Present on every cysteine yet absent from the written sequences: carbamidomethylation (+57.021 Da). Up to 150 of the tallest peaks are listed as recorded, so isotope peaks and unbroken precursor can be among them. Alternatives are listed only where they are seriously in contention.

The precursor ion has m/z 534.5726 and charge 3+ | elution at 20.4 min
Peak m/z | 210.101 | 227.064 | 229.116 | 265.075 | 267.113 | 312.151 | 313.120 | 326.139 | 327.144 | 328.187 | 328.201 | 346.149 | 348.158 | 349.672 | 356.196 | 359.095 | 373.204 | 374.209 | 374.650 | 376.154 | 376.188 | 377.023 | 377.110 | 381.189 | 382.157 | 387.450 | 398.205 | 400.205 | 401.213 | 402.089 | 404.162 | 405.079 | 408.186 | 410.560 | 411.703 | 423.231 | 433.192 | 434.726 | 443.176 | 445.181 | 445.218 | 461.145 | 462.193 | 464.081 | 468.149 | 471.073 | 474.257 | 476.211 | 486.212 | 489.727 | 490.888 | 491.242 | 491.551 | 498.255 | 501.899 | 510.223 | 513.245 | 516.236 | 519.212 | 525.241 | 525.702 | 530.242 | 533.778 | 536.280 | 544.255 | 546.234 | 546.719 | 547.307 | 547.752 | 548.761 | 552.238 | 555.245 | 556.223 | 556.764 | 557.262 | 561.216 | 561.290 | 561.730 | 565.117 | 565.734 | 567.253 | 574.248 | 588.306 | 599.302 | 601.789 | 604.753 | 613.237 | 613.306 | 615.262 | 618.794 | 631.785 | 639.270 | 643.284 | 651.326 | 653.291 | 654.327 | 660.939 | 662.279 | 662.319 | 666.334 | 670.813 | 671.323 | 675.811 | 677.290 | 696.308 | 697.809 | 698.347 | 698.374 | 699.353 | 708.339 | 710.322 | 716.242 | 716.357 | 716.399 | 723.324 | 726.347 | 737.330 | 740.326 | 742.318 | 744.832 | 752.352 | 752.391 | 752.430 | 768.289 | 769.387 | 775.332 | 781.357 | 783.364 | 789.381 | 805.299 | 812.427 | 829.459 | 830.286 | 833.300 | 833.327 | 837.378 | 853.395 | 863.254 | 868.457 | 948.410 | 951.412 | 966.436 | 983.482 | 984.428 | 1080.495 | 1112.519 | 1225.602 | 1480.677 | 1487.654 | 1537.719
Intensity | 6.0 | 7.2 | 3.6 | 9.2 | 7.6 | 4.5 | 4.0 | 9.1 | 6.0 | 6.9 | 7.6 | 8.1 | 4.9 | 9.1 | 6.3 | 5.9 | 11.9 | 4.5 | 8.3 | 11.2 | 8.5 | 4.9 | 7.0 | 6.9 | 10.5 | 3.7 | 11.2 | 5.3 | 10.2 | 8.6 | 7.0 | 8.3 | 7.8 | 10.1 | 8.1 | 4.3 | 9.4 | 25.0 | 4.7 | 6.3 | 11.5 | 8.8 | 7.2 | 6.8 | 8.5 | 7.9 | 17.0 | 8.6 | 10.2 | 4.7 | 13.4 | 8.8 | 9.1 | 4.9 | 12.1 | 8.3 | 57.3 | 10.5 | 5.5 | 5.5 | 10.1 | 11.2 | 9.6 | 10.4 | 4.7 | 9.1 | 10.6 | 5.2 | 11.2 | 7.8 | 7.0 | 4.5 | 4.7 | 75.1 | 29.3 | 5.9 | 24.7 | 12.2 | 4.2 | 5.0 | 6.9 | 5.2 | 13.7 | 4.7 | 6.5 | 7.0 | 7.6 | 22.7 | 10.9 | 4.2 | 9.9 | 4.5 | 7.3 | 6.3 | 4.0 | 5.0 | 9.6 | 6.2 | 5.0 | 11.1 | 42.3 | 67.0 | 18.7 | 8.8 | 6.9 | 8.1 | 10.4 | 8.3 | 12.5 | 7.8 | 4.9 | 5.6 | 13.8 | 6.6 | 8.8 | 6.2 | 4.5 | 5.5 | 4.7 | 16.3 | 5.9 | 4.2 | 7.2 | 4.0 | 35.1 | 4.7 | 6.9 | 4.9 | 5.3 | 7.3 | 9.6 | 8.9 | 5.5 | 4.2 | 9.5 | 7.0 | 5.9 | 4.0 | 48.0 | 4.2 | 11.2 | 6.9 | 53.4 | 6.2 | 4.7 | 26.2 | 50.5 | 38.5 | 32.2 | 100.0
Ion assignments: y4-17^2 at 229.116; y6^2 at 349.672; b4-18 at 359.095; y3 at 373.204; y3 isotope at 374.209; int M[+15.9949]DI at 376.154; y7-18^2 at 376.188; b4 at 377.110; y8^2 at 434.726; y4 at 474.257; precursor-64^3 at 513.245; y5-17 at 544.255; y10-18^2 at 547.752; y10^2 at 556.764; y10^2 isotope at 557.262; y5 at 561.290; y11^2 at 613.306; b12^2 at 615.262; y12^2 at 670.813; y6 at 698.347; b7-18 at 716.242; y7-17 at 752.352; y7 at 769.387; b8 at 833.327; y8 at 868.457; y9-17 at 966.436; y9 at 983.482; y10 at 1112.519; y11 at 1225.602; y13 at 1487.654
Possible identities:
  GGM[+15.9949]DIEDVAHSTPEK, 99%
Chemical formula: C65H104N18O27S; Calculated mass: 1600.7039 Da; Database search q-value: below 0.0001; Species: Caulobacter vibrioides; Measured neutral mass: 1600.696 Da; Cleavage: one end was not made by the enzyme; Residues the ladder does not order: P13-K15

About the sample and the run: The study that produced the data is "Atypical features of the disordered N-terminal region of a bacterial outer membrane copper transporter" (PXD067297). Sample source (organism): Caulobacter vibrioides NA1000. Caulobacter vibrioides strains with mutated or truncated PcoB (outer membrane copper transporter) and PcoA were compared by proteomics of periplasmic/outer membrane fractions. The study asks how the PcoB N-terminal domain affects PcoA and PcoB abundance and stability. The sample: strain: NA1000; medium: PYE. Digest: trypsin. Measurements were performed with timsTOF Pro as the instrument.